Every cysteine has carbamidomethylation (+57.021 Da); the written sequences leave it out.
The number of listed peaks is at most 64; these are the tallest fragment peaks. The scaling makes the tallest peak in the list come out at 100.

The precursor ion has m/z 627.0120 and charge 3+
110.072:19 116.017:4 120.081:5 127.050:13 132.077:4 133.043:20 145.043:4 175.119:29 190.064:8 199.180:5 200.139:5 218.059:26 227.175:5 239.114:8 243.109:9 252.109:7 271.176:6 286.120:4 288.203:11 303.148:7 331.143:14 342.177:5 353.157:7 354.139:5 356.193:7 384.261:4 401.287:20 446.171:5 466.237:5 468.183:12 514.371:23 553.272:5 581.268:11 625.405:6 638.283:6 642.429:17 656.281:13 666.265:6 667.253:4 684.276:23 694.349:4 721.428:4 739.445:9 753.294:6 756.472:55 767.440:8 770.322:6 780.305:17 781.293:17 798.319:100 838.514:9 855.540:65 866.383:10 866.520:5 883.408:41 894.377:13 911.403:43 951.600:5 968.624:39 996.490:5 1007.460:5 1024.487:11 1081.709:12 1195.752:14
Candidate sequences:
#1 CGIDTHNIIVNQLLLR - 0.99
Elemental formula: C81H139N25O24S | Calculated mass: 1878.0146 Da | Mass error: -0.2 ppm | Intensity explained: 89% | From protein: ATPase ASNA1 homolog (LOC118266162, A0A2H1W6L0) | Location: 255-270 | Taxon: Spodoptera frugiperda | Order not fixed by the main ion series: C1-G2, T5-H6
Marked peaks: 798.319 [b(7)], 855.540 [y(7)], 756.472 [y(6)], 911.403 [b(8)], 883.408 [a(8)], 968.624 [y(8)], 175.119 [y(1)], 218.059 [b(2)], 684.276 [b(6)], 514.371 [y(4)], 133.043 [a(1)], 401.287 [y(3)], 110.072 [immonium H], 642.429 [y(5)], 780.305 [b(7)-H2O], 781.293 [b(7)-NH3], 1195.752 [y(10)], 331.143 [b(3)], 894.377 [b(8)-NH3], 656.281 [a(6)], 468.183 [int(DTHN)], 1081.709 [y(9)], 1024.487 [b(9)], 288.203 [y(2)], 243.109 [int(NQ)], 739.445 [y(6)-NH3], 838.514 [y(7)-NH3], 190.064 [a(2)], 239.114 [int(TH)], 356.193 [int(NQL)], 252.109 [int(HN)], 303.148 [a(3)], 353.157 [int(THN)], 666.265 [b(6)-H2O], 770.322 [a(7)], 271.176 [y(2)-NH3], 625.405 [y(5)-NH3], 996.490 [a(9)], 553.272 [b(10)-H2O 2+], 951.600 [y(8)-NH3], 199.180 [int(II-CO)], 446.171 [b(4)], 1007.460 [b(9)-NH3], 354.139 [int(DTH)], 342.177 [int(VNQ)], 227.175 [int(II)], 466.237 [int(THNI)], 384.261 [y(3)-NH3]

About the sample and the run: The study covers Spodoptera frugiperda and Trichoplusia ni. Experimental condition: strain: Sf21; material: cells; extract: tryptic peptides, high pH reversed-phase prefractionated; method: MaxQuant Andromeda peak list, HCD FTMS. Enzyme: trypsin. The peak lists were processed by MaxQuant, which moves fragments of known charge to their 1+ m/z.